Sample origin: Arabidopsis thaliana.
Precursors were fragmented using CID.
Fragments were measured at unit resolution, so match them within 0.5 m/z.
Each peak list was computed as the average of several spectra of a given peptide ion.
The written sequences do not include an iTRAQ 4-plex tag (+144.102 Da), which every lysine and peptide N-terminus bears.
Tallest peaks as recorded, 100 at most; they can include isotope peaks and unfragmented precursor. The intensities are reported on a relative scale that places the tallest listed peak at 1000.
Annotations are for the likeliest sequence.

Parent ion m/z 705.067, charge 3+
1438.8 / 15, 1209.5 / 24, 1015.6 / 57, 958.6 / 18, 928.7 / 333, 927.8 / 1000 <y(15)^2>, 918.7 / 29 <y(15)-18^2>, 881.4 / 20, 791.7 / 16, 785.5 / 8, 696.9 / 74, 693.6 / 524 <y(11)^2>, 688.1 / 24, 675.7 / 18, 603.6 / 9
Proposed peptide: DPQQDKVGVITIDQLR
Probability correct: 0.60
Lower-ranked matches: none of these, probability 0.40